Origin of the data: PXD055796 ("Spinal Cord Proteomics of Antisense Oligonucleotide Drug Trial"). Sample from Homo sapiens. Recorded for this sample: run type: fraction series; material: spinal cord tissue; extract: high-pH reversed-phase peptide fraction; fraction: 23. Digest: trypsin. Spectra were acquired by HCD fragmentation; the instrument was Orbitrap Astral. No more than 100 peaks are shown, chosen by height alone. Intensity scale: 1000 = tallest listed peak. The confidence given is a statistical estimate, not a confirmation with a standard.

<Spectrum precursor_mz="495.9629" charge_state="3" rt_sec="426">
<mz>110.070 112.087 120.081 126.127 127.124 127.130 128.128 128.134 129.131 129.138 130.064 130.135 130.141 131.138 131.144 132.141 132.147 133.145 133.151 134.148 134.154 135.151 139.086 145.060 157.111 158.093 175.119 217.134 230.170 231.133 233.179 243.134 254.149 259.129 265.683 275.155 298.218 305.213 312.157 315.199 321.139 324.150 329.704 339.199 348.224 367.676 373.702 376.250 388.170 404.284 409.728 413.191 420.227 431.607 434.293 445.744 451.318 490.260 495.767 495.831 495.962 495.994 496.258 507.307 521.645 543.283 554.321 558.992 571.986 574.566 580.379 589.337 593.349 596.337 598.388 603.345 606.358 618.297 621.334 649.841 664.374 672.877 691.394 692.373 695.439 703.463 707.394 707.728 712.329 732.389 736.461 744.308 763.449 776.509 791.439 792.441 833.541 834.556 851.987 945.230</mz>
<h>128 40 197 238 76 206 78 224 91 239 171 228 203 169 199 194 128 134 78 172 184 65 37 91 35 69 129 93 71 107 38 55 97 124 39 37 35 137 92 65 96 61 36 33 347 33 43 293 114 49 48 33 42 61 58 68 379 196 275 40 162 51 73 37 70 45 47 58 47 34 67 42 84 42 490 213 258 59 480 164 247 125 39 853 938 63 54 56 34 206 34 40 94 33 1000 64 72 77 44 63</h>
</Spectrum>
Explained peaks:
* 120.081 = imm F
* 126.127 = tag reporter
* 127.124 = tag reporter
* 127.130 = tag reporter
* 128.128 = tag reporter
* 128.134 = tag reporter
* 129.131 = tag reporter
* 129.138 = tag reporter
* 130.135 = tag reporter
* 130.141 = tag reporter
* 131.138 = tag reporter
* 131.144 = tag reporter
* 132.141 = tag reporter
* 132.147 = tag reporter
* 133.145 = tag reporter
* 133.151 = tag reporter
* 134.148 = tag reporter
* 134.154 = tag reporter
* 135.151 = tag reporter
* 305.213 = cleaved tag
* 348.224 = y3^2
* 376.250 = b1
* 434.293 = y1-NH3
* 451.318 = y1
* 495.962 = precursor^3
* 580.379 = y2-H2O
* 598.388 = y2
* 621.334 = b4
* 664.374 = a5
* 692.373 = b5
* 695.439 = y3
* 763.449 = a6
* 791.439 = b6
* 792.441 = b6 isotope
Suggested sequence: (tmtpro)-AMGGAVPFK(tmtpro)
Conf.: near certain
Close rivals: -
Precursor mass error: -0.1 ppm
Explained intensity: 63%
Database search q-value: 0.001
From protein: Phosphoserine phosphatase (PSPH, P78330)
Taxon: Homo sapiens
Observed mass: 1484.867 Da
Order not fixed by the main ion series: M2-G4